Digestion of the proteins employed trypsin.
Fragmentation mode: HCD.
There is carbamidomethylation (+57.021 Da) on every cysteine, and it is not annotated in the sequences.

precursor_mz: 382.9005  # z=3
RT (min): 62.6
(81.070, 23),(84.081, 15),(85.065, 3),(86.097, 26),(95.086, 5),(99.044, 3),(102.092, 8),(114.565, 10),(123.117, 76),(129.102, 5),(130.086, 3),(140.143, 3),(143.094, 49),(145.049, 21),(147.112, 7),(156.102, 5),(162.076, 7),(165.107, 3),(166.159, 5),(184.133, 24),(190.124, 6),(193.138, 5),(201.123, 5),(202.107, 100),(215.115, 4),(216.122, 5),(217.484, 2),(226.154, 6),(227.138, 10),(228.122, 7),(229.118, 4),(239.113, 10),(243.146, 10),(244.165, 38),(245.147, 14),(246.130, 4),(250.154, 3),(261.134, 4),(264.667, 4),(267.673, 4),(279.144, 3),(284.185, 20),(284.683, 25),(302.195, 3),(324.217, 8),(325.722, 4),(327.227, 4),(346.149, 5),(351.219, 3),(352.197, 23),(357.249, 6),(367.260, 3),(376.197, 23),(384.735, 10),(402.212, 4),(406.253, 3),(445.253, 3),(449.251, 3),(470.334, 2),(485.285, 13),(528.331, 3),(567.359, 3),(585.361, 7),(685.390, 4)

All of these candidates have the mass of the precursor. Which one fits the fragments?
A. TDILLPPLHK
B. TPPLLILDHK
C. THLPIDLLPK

THLPIDLLPK, labeled C. Match counts for b and y ions: 1 for A, 1 for B and 8 for C.

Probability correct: 0.99
Peak labels: y2 244.165 | imm(L/I) 86.097 | b3 352.197 | imm(K-NH3) 84.081 | y2-NH3 227.138 | b2 239.113 | y1 147.112 | y5 585.361 | y3 357.249 | y2-H2O 226.154 | y1-H2O 129.102 | b4-H2O 2+ 216.122 | b4 449.251 | y1-NH3 130.086 | y4 470.334